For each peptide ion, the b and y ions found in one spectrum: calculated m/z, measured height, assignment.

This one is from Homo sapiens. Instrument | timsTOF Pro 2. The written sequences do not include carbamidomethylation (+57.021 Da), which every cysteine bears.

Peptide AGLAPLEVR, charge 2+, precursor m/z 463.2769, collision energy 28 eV
242.150 13 b3+
274.187 25 y2+
403.230 22 y3+
516.314 16 y4+
613.367 100 y5+
684.404 50 y6+
797.488 8 y7+
854.509 3 y8+

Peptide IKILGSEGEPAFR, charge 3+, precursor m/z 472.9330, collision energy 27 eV
242.186 34 b2+
245.642 36 y4++
322.187 50 y2+
355.270 8 b3+
393.224 47 y3+
490.277 100 y4+
525.376 10 b5+
612.408 8 b6+
619.320 9 y5+
652.354 21 y12++
676.341 20 y6+
741.451 10 b7+
798.472 40 b8+
927.515 9 b9+
949.437 17 y9+

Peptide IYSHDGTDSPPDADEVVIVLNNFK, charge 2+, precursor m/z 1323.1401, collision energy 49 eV
408.224 21 y3+
616.273 100 b5+
734.420 36 y6+
889.369 67 b8+
976.401 38 b9+
1285.533 16 b12+

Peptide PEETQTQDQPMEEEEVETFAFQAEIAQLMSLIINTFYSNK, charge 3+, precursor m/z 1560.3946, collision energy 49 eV
759.367 31 y6+
873.410 72 y7+
1057.443 31 b9+
1099.578 33 y9+
1299.694 31 y11+
1390.204 28 y24++
1430.735 83 y12+
1543.622 100 b13+

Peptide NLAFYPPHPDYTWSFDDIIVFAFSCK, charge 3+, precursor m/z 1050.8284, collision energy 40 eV
228.134 73 b2+
299.171 83 b3+
307.143 57 y2+
394.175 33 y3+
446.240 81 b4+
541.244 79 y4+
609.303 83 b5+
612.281 59 y5+
759.349 72 y6+
801.872 17 b13++
858.418 53 y7+
867.913 35 y14++
971.502 31 y8+
1033.950 33 b17++
1084.586 17 y9+
1090.492 100 b18++
1147.034 59 b19++
1174.538 32 y19++
1196.568 71 b20++
1270.102 31 b21++
1271.591 88 y21++
1305.621 28 b22++
1314.640 28 y11+
1353.123 33 y22++
1379.155 16 b23++
1416.658 27 b12+
1426.657 68 y23++
1461.708 27 y12+
1462.175 72 y24++

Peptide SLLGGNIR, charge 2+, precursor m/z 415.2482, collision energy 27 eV
288.203 27 y2+
402.246 16 y3+
459.267 30 y4+
516.289 60 y5+
629.373 100 y6+

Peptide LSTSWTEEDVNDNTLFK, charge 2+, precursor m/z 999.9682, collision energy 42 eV
294.181 53 y2+
389.203 56 b4+
407.265 58 y3+
508.313 15 y4+
575.282 79 b5+
622.356 53 y5+
737.383 100 y6+
805.373 32 b7+
851.426 40 y7+
934.415 37 b8+
950.494 27 y8+
1065.521 74 y9+
1148.511 60 b10+
1194.564 85 y10+
1323.606 60 y11+
1424.654 49 y12+
1592.671 32 b14+
1610.733 15 y13+

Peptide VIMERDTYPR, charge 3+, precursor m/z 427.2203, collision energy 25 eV
315.176 35 b5++
404.209 40 y6++
435.235 17 y3+
468.730 31 y7++
534.251 100 y8++
536.283 8 y4+
590.793 61 y9++
651.310 16 y5+

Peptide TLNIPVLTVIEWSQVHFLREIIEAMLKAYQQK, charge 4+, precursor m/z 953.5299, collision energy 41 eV
215.139 26 b2+
329.182 100 b3+
439.758 50 y7++
442.266 75 b4+
566.293 21 y4+
637.330 44 y5+
878.509 22 y7+
991.051 59 y16++
1009.550 23 y8+
1059.580 28 y17++
1173.144 22 y19++
1216.660 32 y20++
1309.699 50 y21++
1374.221 10 y22++
1430.763 10 y23++
1435.798 11 y12+
1480.297 12 y24++
1530.821 13 y25++
1587.363 27 y26++
1587.891 25 b27++

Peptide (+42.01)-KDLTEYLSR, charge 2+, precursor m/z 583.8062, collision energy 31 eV
375.235 55 y3+
538.298 93 y4+
629.314 78 b5+
667.341 100 y5+
768.389 60 y6+
881.473 86 y7+
996.500 88 y8+